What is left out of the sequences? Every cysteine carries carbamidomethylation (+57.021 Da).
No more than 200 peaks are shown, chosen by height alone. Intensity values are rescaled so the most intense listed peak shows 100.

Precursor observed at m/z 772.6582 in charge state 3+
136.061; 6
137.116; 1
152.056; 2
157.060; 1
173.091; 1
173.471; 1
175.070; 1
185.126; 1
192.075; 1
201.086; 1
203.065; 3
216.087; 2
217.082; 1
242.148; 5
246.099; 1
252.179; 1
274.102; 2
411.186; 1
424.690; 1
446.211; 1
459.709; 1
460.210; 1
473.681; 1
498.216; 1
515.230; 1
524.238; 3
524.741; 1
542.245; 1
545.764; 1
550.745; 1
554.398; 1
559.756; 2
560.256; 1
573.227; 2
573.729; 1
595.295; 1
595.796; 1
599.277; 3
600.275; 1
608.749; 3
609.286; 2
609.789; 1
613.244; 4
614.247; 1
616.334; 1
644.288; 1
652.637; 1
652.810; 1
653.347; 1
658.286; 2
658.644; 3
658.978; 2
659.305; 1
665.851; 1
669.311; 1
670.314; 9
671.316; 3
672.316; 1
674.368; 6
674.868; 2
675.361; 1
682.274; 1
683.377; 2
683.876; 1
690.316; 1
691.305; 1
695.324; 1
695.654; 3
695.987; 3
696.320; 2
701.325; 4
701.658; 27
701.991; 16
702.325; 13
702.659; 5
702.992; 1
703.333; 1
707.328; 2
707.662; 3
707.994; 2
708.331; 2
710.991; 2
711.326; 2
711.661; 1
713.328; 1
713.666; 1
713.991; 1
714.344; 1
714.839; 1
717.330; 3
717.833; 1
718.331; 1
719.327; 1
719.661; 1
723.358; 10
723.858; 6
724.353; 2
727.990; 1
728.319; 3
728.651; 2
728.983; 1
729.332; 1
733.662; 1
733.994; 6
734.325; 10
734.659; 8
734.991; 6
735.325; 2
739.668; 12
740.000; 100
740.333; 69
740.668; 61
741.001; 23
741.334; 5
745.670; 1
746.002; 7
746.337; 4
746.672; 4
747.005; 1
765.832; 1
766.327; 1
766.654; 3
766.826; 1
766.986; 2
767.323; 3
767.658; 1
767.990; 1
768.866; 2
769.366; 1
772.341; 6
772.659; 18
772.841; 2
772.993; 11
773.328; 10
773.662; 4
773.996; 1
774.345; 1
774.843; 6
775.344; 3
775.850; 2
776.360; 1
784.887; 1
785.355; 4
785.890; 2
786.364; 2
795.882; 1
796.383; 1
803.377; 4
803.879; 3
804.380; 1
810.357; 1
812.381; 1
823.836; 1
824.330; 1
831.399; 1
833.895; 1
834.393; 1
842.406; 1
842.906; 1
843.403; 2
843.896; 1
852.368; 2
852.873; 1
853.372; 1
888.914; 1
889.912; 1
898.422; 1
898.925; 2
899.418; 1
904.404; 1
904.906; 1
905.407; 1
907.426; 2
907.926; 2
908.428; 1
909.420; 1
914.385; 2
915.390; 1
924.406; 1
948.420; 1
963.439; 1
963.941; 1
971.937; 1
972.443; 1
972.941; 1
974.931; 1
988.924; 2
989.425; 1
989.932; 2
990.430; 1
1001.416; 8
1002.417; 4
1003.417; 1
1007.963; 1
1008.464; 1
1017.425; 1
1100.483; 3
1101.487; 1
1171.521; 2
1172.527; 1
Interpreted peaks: 185.126 -> y1, 242.148 -> y2, 542.245 -> y5, 599.277 -> y6, 670.314 -> y7, 785.355 -> y8, 914.385 -> y9, 1001.416 -> y10, 1100.483 -> y11, 550.745 -> y11^2, 1171.521 -> y12, 768.866 -> y15^2, 852.368 -> y16^2, 691.305 -> y19^3, 734.325 -> y20^3, 411.186 -> b3, 498.216 -> b4, 613.244 -> b5, 473.681 -> b7^2, 573.227 -> b9^2, 608.749 -> b10^2, 658.286 -> b11^2, 766.327 -> b13^2, 823.836 -> b14^2, 524.238 -> y5-H2O, 803.377 -> y16-H3PO4^2, 904.404 -> y18-H3PO4^2, 682.274 -> b6-H3PO4, 424.690 -> b7-H3PO4^2, 460.210 -> b8-H3PO4^2, 559.756 -> b10-H3PO4^2, 609.286 -> b11-H3PO4^2, 652.810 -> b12-H3PO4^2, 717.330 -> b13-H3PO4^2, 774.843 -> b14-H3PO4^2, 810.357 -> b15-H3PO4^2, 924.406 -> b18-H3PO4^2, 988.924 -> b19-H3PO4^2, 217.082 -> a2, 740.000 -> prec-H3PO4^3, 766.654 -> prec-H2O^3, 772.659 -> prec^3, 175.070 -> internal SD-CO, 203.065 -> internal SD, 560.256 -> b10-H3PO4^2+i, 573.729 -> b9^2+i, 600.275 -> y6+i, 609.789 -> b11-H3PO4^2+i, 614.247 -> b5+i, 671.316 -> y7+i, 672.316 -> y7+2i, 717.833 -> b13-H3PO4^2+i, 718.331 -> b13-H3PO4^2+2i, 734.659 -> y20^3+i, 734.991 -> y20^3+2i, 735.325 -> y20^3+3i, 740.333 -> prec-H3PO4^3+i, 740.668 -> prec-H3PO4^3+2i, 741.001 -> prec-H3PO4^3+3i, 766.826 -> b13^2+i, 766.986 -> prec-H2O^3+i, 767.323 -> prec-H2O^3+2i, 767.658 -> prec-H2O^3+3i, 769.366 -> y15^2+i, 772.993 -> prec^3+i, 773.328 -> prec^3+2i, 773.662 -> prec^3+3i, 775.344 -> b14-H3PO4^2+i, 775.850 -> b14-H3PO4^2+2i, 776.360 -> b14-H3PO4^2+3i, 786.364 -> y8+i, 803.879 -> y16-H3PO4^2+i, 804.380 -> y16-H3PO4^2+2i, 824.330 -> b14^2+i, 852.873 -> y16^2+i, 853.372 -> y16^2+2i, 904.906 -> y18-H3PO4^2+i, 905.407 -> y18-H3PO4^2+2i, 915.390 -> y9+i, 989.425 -> b19-H3PO4^2+i, 989.932 -> b19-H3PO4^2+2i, 990.430 -> b19-H3PO4^2+3i, 1002.417 -> y10+i, 1003.417 -> y10+2i, 1101.487 -> y11+i, 1172.527 -> y12+i
Suggested sequence: DER[+10.0083]SDS[+79.9663]R[+10.0083]AQAVSEDAGGNEGR[+10.0083] (99%)
Share of listed intensity explained: 64%
Cleavages seen: 17 of 20
Source protein: Eukaryotic translation initiation factor 3 subunit B (EIF3B, P55884)
Order not shown by the fragments: A8-Q9, G17-E19

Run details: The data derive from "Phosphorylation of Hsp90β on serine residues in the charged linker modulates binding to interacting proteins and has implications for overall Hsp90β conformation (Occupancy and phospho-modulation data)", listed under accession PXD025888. Material from Homo sapiens was analysed. The data come from Orbitrap Fusion.